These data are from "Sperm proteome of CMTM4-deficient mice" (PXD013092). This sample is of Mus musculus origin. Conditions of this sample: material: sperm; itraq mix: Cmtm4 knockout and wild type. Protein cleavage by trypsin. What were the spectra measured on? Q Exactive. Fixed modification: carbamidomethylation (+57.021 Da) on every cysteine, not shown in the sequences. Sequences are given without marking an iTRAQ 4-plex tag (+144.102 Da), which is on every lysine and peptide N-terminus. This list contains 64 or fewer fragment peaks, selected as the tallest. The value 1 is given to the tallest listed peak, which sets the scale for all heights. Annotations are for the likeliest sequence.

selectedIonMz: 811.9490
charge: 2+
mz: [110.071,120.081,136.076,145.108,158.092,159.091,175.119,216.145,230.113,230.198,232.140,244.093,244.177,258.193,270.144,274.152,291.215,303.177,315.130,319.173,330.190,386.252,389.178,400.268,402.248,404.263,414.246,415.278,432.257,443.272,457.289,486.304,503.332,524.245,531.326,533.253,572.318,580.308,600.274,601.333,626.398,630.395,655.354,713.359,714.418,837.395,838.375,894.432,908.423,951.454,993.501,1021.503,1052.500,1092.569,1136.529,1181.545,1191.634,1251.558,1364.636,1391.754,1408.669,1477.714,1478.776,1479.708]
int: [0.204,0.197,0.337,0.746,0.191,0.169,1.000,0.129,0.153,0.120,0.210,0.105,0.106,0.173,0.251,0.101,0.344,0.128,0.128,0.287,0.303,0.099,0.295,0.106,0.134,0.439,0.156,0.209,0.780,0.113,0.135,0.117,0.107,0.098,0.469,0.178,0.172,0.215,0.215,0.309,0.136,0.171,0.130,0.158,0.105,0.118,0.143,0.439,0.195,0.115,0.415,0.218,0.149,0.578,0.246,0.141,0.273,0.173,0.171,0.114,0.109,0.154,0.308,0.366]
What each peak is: 175.119 (y1), 432.257 (b3), 145.108 (cleaved tag), 1092.569 (y9), 531.326 (b4), 404.263 (a3), 894.432 (y7), 993.501 (y8), 136.076 (immonium Y), 319.173 (b2), 1191.634 (y10), 580.308 (y4), 232.140 (b1), 158.092 (y1-17), 630.395 (b5), 414.246 (b3-18), 315.130 (internal GQE), 1391.754 (y12), 503.332 (a4)
First choice: SSLVVVGQEYLER
Posterior probability: 0.99
Other candidates: n/a
Mods: only the fixed ones
Elemental formula: C69[13C]3H119N18[15N]O23
Theoretical neutral mass: 1621.8797 Da
Precursor error: +2.3 ppm
Intensity explained: 47%
Bonds covered: 8 of 12